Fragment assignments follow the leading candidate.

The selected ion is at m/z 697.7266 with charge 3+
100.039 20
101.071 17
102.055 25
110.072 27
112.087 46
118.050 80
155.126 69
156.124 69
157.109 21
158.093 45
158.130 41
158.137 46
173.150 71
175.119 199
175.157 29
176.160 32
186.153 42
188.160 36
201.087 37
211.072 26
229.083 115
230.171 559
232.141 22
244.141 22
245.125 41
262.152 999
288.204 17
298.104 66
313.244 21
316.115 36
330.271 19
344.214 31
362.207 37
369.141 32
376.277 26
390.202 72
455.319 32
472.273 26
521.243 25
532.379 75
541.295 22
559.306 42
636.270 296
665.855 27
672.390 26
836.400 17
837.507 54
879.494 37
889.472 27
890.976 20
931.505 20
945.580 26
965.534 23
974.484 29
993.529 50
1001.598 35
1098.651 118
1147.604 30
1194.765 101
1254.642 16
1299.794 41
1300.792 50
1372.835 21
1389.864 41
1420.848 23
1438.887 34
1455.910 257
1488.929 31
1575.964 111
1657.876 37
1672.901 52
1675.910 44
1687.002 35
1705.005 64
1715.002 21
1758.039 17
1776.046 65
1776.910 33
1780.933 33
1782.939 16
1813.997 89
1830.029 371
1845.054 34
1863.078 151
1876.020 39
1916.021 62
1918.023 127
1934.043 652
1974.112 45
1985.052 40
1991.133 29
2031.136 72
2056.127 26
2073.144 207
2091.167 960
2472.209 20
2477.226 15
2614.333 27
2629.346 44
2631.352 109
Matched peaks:
- 175.119: y1 +R
- 262.152: y2 +S
- 1001.598: y7
- 1098.651: y8 +P
- 1455.910: y9 +K(tmt)
- 390.202: b1 +(tmt)-C(cam)
- 521.243: b2 +M
- 636.270: b3 +D
- 993.529: b4 +K(tmt)
- 1147.604: b6 +PG
- 1715.002: b9 +PK(tmt)L
- 1830.029: b10 +D
- 157.109: y1-H2O
- 158.093: y1-NH3
- 244.141: y2-H2O
- 245.125: y2-NH3
- 1438.887: y9-NH3
- 362.207: a1
- 965.534: a4
- 1687.002: a9
- 2091.167: p
- 837.507: PGPK(tmt)LD internal
- 112.087: imm R-NH3
- 230.171: cleaved tag
Candidate: (tmt)-C(cam)MDK(tmt)PGPK(tmt)LDSR
Confidence in the match: 99%
Precursor error: -0.3 ppm | Cleavages seen: 9 of 11 | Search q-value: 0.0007

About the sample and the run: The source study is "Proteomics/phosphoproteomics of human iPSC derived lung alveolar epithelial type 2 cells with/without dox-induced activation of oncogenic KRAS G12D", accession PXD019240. Source species: Homo sapiens. The proteins were cleaved with trypsin. Acquired on Q Exactive HF-X. Note that fragments of known charge are reported as if singly charged.